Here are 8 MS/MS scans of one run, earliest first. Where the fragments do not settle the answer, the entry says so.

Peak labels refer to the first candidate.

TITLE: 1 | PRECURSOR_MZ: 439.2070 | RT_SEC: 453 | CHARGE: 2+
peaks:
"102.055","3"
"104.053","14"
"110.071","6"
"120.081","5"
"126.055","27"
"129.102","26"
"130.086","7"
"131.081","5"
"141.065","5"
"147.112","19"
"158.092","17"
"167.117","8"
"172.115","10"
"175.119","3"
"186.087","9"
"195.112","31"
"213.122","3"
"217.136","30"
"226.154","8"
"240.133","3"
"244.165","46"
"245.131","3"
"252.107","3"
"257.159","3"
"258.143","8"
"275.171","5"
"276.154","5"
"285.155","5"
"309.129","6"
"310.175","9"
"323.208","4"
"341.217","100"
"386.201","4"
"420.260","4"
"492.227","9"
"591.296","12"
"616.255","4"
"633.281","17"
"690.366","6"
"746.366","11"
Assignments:
m/z 147.112: y1
m/z 275.171: y2
m/z 633.281: y5
m/z 746.366: y6
m/z 245.131: b2
m/z 129.102: y1-H2O
m/z 130.086: y1-NH3
m/z 257.159: y2-H2O
m/z 258.143: y2-NH3
m/z 386.201: y3-H2O
m/z 616.255: y5-NH3
m/z 217.136: a2
m/z 102.055: Imm-E
m/z 104.053: Imm-M
Candidates, best first:
1. MLNDEQK (0.98)

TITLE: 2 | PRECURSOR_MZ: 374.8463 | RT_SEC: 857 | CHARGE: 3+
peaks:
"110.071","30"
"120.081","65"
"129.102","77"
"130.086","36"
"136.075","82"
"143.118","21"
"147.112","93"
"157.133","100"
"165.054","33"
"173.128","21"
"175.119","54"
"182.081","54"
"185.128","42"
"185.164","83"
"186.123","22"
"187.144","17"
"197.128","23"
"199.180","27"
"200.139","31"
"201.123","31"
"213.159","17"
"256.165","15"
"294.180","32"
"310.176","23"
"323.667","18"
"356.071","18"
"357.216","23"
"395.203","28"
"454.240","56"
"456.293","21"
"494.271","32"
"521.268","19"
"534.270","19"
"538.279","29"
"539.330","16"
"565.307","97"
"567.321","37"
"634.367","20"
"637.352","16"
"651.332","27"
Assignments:
m/z 147.112: y1
m/z 323.667: y5^2+
m/z 129.102: y1-H2O
m/z 130.086: y1-NH3
m/z 110.071: Imm-H
m/z 120.081: Imm-F
Candidates, best first:
1. M[+15.9949]TLDFHTNK (0.90)

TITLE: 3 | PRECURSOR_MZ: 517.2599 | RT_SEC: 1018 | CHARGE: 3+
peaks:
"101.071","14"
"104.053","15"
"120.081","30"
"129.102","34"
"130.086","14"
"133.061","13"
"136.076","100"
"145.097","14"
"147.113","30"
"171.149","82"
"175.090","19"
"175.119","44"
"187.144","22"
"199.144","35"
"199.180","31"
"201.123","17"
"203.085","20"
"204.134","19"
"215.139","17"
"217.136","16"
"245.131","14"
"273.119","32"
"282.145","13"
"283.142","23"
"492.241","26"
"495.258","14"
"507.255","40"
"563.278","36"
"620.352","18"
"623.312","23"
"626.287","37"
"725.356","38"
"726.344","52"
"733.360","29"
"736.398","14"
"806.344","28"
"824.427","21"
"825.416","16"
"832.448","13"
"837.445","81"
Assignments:
m/z 175.119: y1
m/z 492.241: y4
m/z 563.278: y5
m/z 282.145: y5^2+
m/z 726.344: y6
m/z 825.416: y7
m/z 626.287: b6
m/z 725.356: b7
m/z 824.427: b8
m/z 136.076: Imm-Y
Candidates, best first:
1. RPGDAEVVYASTER (0.90)

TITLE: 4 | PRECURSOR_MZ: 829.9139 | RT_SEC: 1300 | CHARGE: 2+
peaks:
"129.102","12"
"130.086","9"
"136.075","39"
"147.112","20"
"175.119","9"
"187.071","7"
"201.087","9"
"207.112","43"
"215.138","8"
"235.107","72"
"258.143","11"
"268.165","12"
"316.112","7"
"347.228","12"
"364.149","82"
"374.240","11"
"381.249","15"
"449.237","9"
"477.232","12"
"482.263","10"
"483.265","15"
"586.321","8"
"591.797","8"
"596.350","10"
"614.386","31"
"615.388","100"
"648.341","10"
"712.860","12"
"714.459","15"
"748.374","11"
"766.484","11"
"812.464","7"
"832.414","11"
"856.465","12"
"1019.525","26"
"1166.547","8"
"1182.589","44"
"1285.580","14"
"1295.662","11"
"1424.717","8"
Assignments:
m/z 147.112: y1
m/z 374.240: y3
m/z 586.321: y5
m/z 856.465: y7
m/z 1019.525: y8
m/z 1182.589: y9
m/z 591.797: y9^2+
m/z 1295.662: y10
m/z 648.341: y10^2+
m/z 1424.717: y11
m/z 712.860: y11^2+
m/z 748.374: y12^2+
m/z 235.107: b2
m/z 364.149: b3
m/z 477.232: b4
m/z 1285.580: b10
m/z 129.102: y1-H2O
m/z 130.086: y1-NH3
m/z 258.143: y2-NH3
m/z 207.112: a2
m/z 449.237: a4
m/z 201.087: int. AE
m/z 136.075: Imm-Y
Candidates, best first:
1. YAEIYYNRPDVQK (0.99)

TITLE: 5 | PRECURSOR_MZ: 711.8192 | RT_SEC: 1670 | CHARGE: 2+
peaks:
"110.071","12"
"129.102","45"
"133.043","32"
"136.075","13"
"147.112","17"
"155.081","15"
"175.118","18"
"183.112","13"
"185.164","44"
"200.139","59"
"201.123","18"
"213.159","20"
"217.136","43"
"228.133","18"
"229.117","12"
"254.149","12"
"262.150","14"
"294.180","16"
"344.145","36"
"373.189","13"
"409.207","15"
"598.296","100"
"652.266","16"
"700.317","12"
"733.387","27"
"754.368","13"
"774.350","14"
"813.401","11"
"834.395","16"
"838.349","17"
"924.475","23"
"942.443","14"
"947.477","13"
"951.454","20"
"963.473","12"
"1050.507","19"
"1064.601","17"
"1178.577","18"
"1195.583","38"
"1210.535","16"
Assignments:
m/z 175.118: y1
m/z 652.266: y6
m/z 838.349: y7
m/z 229.117: b2
m/z 344.145: b3
m/z 774.350: y7-CH4SO
m/z 201.123: a2
Candidates, best first:
1. IDDLQWSADGM[+15.9949]R (0.90)
Probably mixed in: NLPGVELC[+57.0215]HVER (2+), giving b2 228.133, y5 700.317, y6 813.401, y7 942.443, y10 1195.583

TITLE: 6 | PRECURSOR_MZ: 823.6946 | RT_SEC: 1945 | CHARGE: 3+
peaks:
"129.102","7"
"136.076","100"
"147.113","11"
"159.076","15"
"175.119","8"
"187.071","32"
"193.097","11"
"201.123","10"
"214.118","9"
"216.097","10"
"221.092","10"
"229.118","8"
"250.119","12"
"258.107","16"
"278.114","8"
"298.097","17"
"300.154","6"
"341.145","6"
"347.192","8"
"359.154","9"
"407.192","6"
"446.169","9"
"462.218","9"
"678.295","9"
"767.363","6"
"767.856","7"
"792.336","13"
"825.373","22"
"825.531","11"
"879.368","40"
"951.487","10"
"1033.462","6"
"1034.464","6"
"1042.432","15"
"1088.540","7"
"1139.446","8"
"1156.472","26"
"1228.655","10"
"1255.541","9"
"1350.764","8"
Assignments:
m/z 147.113: y1
m/z 347.192: y3
m/z 462.218: y4
m/z 678.295: y6
m/z 792.336: y7
m/z 879.368: y8
m/z 1042.432: y9
m/z 1156.472: y10
m/z 1255.541: y11
m/z 187.071: b2
m/z 258.107: b3
m/z 359.154: b4
m/z 129.102: y1-H2O
m/z 1139.446: y10-NH3
m/z 341.145: b4-H2O
m/z 1033.462: b11-H2O
m/z 159.076: a2
m/z 193.097: int. GY-CO
m/z 201.123: int. SL
m/z 214.118: int. VN
m/z 216.097: int. TN
m/z 221.092: int. GY
m/z 250.119: int. NY-CO
m/z 278.114: int. NY
m/z 136.076: Imm-Y
m/z 1034.464: b11-H2O isotope
Candidates, best first:
1. DAATNTSLGYGYVNYSNTDDAEK (0.99)

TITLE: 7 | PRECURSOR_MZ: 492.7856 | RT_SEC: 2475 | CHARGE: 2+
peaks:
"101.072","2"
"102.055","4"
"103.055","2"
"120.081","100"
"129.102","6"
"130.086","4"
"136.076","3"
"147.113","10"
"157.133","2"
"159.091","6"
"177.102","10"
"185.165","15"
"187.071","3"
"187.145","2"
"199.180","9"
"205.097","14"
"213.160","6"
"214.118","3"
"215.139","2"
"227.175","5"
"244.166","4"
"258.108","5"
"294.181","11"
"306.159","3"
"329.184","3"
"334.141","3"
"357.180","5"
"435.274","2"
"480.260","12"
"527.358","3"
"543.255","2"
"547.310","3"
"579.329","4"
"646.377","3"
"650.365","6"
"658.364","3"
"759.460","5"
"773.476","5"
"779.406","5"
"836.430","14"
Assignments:
m/z 658.364: y5
m/z 214.118: b2
m/z 159.091: Imm-W
Candidates, best first:
1. VNISLWPR (0.60)
2. other (0.40)
Probably mixed in: FGEAVWFK (2+), giving y1 147.113, b2 205.097, y2 294.181, b3 334.141, y3 480.260, y4 579.329, y5 650.365, y6 779.406, y7 836.430

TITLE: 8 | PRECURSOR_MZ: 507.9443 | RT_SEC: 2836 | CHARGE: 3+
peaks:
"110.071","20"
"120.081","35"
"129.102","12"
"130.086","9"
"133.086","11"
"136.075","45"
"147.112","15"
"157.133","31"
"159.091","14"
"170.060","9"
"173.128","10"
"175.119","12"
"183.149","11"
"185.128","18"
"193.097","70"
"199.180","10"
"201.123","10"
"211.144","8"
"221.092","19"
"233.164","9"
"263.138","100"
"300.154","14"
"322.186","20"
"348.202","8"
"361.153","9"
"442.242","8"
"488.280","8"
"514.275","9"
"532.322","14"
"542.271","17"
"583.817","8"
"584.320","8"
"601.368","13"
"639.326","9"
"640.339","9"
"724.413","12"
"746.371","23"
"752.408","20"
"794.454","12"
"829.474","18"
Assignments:
m/z 175.119: y1
m/z 746.371: y6
m/z 583.817: y10^2+
m/z 185.128: b2
m/z 157.133: a2
m/z 159.091: Imm-W
m/z 584.320: y10^2+ isotope
Candidates, best first:
1. ALGNPPLLSSWNPR (0.70)
2. other (0.30)

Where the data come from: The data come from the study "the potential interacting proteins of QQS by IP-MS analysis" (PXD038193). The sample originates from Arabidopsis thaliana. The sample: material: anthers; time: flower stage 12-15; genotype: QQS overexpression (35S:QQS-Flag); extract: anti-FLAG immunoprecipitation. Enzymatic digestion was performed using trypsin. Mass spectrometer LTQ, fragmentation HCD.